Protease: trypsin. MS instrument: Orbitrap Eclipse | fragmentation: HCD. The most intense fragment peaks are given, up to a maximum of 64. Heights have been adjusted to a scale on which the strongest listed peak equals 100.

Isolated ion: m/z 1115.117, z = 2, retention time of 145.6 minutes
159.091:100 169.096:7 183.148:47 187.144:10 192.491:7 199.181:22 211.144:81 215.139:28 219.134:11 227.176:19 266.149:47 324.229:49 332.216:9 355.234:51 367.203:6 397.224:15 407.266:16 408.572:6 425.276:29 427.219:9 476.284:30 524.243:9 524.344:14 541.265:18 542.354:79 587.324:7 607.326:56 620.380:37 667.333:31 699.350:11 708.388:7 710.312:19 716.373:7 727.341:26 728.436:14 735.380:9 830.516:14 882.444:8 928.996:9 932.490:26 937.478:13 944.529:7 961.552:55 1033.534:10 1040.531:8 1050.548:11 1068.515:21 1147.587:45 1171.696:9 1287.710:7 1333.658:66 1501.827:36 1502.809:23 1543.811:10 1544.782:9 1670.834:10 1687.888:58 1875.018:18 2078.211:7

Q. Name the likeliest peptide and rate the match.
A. LLQPPAPIMPLDTNWPLLTV
Probability correct: 0.99

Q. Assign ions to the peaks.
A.
219.134	y2
332.216	y3
542.354	y5
728.436	y6
1875.018	y17
227.176	b2
355.234	b3
620.380	b6
830.516	b8
961.552	b9
1171.696	b11
1501.827	b14
1687.888	b15
524.344	y5-H2O
1040.531	y9-H2O
944.529	b9-NH3
1670.834	b15-NH3
199.181	a2
169.096	PA internal
183.148	PI-CO internal
187.144	LT-CO internal
211.144	PI internal
215.139	LT internal
266.149	PPA internal
324.229	PLL internal
397.224	WPL internal
425.276	PLLT internal
427.219	PLDT internal
541.265	PLDTN internal
607.326	PPAPIM internal
727.341	PLDTNW internal
159.091	Imm-W

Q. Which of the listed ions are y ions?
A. y2, y3, y5, y6 and y17.